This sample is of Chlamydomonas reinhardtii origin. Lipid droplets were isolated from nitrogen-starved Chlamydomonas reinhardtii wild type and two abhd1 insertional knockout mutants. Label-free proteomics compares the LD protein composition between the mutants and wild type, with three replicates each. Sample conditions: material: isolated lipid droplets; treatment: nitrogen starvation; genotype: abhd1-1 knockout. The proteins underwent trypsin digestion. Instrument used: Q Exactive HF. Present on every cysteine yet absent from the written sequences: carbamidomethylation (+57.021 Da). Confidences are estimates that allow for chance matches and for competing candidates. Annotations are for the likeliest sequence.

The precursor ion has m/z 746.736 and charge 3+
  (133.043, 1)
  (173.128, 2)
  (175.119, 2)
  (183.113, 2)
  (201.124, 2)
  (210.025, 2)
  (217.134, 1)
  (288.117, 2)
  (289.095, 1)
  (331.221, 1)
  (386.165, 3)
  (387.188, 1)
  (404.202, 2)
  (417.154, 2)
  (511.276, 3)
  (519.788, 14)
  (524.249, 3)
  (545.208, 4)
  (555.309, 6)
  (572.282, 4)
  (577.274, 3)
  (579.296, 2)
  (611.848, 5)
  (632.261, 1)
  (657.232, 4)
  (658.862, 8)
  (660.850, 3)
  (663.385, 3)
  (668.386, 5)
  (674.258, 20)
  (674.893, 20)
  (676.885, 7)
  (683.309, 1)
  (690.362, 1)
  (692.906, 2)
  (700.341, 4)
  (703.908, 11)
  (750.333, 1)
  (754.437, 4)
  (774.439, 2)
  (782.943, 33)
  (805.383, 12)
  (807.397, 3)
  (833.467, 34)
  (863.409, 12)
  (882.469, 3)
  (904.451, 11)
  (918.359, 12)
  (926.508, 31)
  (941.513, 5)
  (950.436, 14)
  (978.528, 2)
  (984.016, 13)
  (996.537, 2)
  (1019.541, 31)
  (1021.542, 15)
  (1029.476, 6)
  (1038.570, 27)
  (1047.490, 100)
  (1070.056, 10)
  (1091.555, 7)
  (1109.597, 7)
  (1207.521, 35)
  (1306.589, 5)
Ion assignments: 175.12 y1 +R, 331.22 y2 +R, 941.51 y8, 1038.57 y9 +P, 519.79 y9(2+), 1109.60 y10 +A, 555.31 y10(2+), 611.85 y11(2+) +L, 668.39 y12(2+) +I, 703.91 y13(2+) +A, 754.44 y14(2+) +T, 782.94 y15(2+) +G, 833.47 y16(2+) +T, 926.51 y17(2+) +W, 984.02 y18(2+) +D, 1019.54 y19(2+) +A, 1070.06 y20(2+) +T, 201.12 b2 +VT, 387.19 b4 +AD, 572.28 y4-17, 1021.54 y9-17, 511.28 y9-17(2+), 774.44 y15-17(2+), 183.11 b2-18, 173.13 a2, 288.12 TAD internal
Peptide: VTADWTGTAILAPPGVVEERR, 0.99
Mods: none
Molecular formula: C99H160N28O31
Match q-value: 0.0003
Protein: Phospholipid/glycerol acyltransferase domain-containing protein (CHLRE_05g248150v5, A0A2K3DS05)
Precursor neutral mass: 2237.186 Da
Order not shown by the fragments: P14-E19